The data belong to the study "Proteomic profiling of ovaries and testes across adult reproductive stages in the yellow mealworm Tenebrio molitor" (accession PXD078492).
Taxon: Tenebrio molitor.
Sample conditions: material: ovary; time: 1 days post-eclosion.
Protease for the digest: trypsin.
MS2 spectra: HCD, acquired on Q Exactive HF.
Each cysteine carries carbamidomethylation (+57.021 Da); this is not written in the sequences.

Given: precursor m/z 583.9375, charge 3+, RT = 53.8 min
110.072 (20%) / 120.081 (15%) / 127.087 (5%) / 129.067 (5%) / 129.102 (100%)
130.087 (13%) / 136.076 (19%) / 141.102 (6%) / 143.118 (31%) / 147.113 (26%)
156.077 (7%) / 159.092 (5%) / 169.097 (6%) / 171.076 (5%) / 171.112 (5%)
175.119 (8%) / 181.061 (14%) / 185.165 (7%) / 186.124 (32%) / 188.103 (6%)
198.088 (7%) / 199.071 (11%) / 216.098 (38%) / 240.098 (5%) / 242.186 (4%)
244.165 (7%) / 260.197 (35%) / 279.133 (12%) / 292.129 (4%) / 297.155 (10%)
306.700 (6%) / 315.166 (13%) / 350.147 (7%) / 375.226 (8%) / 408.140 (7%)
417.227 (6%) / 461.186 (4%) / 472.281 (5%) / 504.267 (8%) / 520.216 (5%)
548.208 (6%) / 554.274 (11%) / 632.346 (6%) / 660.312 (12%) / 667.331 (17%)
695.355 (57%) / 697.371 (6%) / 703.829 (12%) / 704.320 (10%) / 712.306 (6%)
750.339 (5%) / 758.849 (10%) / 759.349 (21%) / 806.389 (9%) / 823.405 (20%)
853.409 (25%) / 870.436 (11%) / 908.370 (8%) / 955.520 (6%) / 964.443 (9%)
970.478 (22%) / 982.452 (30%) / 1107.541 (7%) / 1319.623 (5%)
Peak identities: 279.133 [y2 +PY] | 695.355 [y5 +PYR] | 823.405 [y6 +Q] | 970.478 [y7 +F] | 1107.541 [y8 +H] | 554.274 [y8++] | 1319.623 [y10 +PD] | 660.312 [y10++] | 703.829 [y11++ +S] | 216.098 [b2 +SQ] | 417.227 [y3-H2O] | 806.389 [y6-NH3] | 758.849 [y12-H2O++] | 759.349 [y12-NH3++] | 198.088 [b2-H2O] | 199.071 [b2-NH3] | 188.103 [a2] | 350.147 [int(PDH)] | 110.072 [immonium H] | 120.081 [immonium F] | 136.076 [immonium Y]
Match: SQQSPDHFQPYRPY, almost certain
Mods: none
Calculated monoisotopic mass: 1748.7907 Da
Bond coverage: 8 of 13
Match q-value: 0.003
Protein match: Spermatophorin SP23 (SP23, Q27022)
Measured neutral mass: 1748.791 Da
Specificity: one end was not made by the enzyme